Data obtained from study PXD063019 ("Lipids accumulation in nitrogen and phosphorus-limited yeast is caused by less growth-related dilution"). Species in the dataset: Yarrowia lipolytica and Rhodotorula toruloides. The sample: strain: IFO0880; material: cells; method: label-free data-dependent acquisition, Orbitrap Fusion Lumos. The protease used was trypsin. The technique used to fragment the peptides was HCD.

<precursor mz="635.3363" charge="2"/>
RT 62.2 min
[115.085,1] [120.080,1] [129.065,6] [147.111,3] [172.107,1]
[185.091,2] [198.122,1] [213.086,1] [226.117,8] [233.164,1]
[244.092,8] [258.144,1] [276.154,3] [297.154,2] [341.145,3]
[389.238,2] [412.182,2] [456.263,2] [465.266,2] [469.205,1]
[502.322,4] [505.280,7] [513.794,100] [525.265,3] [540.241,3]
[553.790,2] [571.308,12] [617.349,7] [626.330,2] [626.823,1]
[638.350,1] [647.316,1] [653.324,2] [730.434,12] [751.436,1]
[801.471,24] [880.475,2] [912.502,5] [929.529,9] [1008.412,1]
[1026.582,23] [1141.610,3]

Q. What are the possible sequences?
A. GADPQALDLLEK
Reliability: very strong, 99%
Close rivals: none close

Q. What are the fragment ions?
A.
513.79	y9²⁺
801.47	y7
1026.58	y9
730.43	y6
571.31	y10²⁺
929.53	y8
226.12	internal PQ
244.09	b3
617.35	y5
505.28	y9-NH3²⁺
129.07	b2
912.50	y8-NH3
502.32	y4
540.24	b6
147.11	y1
525.27	internal PQALD
1141.61	y10
276.15	y2
341.15	b4
389.24	y3
626.33	p-H2O²⁺
297.15	internal PQA
412.18	internal ADPQ
456.26	y8-H2O²⁺
185.09	internal DP-CO
653.32	b7
465.27	y8²⁺
469.21	b5
258.14	y2-H2O
213.09	internal DP
638.35	internal PQALDL
198.12	internal PQ-CO
626.82	p-NH3²⁺